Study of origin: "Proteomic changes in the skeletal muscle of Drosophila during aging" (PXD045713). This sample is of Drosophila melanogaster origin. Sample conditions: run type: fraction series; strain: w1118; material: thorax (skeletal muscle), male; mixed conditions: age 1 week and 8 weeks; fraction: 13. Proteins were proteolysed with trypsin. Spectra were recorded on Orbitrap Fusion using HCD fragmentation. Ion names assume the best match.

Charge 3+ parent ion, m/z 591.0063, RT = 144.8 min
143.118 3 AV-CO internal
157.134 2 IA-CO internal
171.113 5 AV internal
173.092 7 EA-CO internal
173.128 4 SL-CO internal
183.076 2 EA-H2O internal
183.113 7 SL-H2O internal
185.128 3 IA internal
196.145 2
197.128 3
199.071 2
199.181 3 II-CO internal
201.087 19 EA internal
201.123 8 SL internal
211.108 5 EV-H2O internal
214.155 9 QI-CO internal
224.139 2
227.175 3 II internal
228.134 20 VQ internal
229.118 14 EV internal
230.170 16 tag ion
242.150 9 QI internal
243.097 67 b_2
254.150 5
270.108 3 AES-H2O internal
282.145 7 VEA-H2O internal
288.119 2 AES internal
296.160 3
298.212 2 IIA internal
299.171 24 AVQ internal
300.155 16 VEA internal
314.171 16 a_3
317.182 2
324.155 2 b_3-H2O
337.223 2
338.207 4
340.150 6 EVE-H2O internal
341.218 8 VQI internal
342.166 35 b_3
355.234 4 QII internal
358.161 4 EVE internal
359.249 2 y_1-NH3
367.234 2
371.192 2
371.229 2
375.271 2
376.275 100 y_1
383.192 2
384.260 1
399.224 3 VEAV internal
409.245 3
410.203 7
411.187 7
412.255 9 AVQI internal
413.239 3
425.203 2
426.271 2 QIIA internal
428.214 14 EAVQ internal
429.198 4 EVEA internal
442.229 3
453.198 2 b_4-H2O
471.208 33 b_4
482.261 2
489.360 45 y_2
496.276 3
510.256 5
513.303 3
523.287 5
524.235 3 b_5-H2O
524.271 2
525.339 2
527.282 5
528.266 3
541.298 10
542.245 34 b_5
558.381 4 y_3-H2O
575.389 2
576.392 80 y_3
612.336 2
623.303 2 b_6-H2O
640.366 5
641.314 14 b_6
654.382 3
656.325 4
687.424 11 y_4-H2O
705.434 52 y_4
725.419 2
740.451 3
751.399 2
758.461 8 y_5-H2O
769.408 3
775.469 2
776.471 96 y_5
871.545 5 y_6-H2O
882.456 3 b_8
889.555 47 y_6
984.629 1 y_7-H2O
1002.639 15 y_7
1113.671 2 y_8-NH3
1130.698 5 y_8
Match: [+42.0106]-AEVEAVQIIAESLK[+229.1629], probability 0.99
Modifications: acetylation on the N-terminus and a TMT 6/10/11-plex tag on K14
Chemical formula: C76[13C]4H136N17[15N]O26
Error: -0.4 ppm
Cleavages seen: 12 of 13
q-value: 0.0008
Organism: Drosophila melanogaster
Order not fixed by the main ion series: A1-E2